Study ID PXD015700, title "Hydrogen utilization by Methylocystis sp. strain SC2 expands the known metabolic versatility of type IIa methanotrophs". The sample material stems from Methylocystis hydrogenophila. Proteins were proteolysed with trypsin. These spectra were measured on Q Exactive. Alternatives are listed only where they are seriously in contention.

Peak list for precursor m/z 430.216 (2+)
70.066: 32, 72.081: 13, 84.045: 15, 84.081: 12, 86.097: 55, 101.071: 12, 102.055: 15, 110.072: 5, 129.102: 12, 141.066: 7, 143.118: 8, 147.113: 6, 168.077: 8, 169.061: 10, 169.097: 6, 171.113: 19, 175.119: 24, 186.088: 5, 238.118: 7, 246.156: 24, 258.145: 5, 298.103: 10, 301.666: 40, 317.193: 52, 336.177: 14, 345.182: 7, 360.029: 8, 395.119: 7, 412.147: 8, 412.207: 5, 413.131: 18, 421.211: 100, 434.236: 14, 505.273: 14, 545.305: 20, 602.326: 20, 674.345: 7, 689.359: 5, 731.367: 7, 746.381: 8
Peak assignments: 421.211 is precursor-H2O++ | 86.097 is immonium L/I | 317.193 is y3 | 175.119 is y1 | 246.156 is y2 | 545.305 is y5 | 413.131 is b4-NH3 | 102.055 is immonium E | 84.045 is immonium E-H2O | 101.071 is a1 | 298.103 is b3-NH3 | 169.061 is b2-NH3 | 168.077 is b2-H2O | 412.147 is b4-H2O | 674.345 is y6 | 731.367 is y7 | 186.088 is b2
Leading candidate: QGEDLAAR
Chance of being right: 99%
Modified residues: none
Molecular formula: C34H58N12O14
Calculated mass: 858.4195 Da
Intensity explained: 59%
Precursor neutral mass: 858.417 Da
Order not shown by the fragments: D4-L5
Further peaks fit a co-eluting peptide: LGSPAATSR, charge 2, m/z 430.23; its peaks: 171.113 is b2 | 258.145 is b3 | 434.236 is y4 | 505.273 is y5 | 602.326 is y6 | 689.359 is y7 | 746.381 is y8